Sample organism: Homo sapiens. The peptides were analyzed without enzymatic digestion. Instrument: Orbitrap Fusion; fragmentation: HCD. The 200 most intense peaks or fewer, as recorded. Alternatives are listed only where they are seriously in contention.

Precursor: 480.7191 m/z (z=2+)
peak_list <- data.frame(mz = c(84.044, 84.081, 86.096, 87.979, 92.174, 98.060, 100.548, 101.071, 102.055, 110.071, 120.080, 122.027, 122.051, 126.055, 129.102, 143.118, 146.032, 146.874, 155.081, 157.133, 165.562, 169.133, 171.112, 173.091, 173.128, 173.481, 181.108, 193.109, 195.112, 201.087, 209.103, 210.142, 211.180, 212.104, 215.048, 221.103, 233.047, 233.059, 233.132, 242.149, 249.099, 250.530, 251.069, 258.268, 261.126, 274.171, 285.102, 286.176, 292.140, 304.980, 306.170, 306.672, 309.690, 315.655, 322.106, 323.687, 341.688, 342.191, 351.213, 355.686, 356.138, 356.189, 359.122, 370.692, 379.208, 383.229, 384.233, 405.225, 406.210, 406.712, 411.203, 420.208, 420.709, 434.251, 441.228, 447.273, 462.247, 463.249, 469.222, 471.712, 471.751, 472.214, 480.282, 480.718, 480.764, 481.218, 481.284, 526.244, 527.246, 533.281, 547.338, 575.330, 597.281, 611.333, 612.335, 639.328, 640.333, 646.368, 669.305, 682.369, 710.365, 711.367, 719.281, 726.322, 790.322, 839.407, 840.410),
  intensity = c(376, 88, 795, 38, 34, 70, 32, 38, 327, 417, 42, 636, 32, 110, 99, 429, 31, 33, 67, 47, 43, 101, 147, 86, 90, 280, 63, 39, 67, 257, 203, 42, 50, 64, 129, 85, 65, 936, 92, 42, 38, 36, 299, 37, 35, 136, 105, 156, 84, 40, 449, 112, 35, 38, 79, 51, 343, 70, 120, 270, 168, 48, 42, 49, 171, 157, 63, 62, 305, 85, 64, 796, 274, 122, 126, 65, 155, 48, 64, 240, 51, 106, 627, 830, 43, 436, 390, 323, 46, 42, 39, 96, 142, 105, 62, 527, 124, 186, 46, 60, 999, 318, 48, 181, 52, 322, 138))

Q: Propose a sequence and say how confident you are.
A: GLAHM[+15.9949]IAEC
Match probability: 0.99

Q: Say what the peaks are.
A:
  710.365 b7
  233.059 y2-H2O
  480.718 parent^2
  420.208 b8^2
  86.096 Imm-L/I
  122.027 y1
  639.328 b6
  481.218 parent^2+i
  143.118 a2
  110.071 Imm-H
  84.044 Imm-E-H2O
  102.055 Imm-E
  526.244 b5
  839.407 b8
  711.367 b7+i
  251.069 y2
  420.709 b8^2+i
  355.686 b7^2
  201.087 internal AE
  471.712 parent-H2O^2
  209.103 internal AH
  646.368 b7-CH4SO
  726.322 y7-CH4SO
  379.208 b4
  356.138 internal AHM[+15.9949]
  462.247 b5-CH4SO
  171.112 b2
  840.410 b8+i
  640.333 b6+i
  351.213 a4
  472.214 parent-H2O^2+i
  611.333 a6
  285.102 internal HM[+15.9949]
  575.330 b6-CH4SO
  233.132 internal M[+15.9949]I-CO
  173.091 internal AE-CO
  322.106 y3
  411.203 b8-H2O^2
  469.222 internal LAHM[+15.9949]
  181.108 internal AH-CO
  612.335 a6+i
  682.369 a7
  790.322 y7
  356.189 b7^2+i
  719.281 y6
  463.249 b5-CH4SO+i
  527.246 b5+i
  242.149 b3
  261.126 internal M[+15.9949]I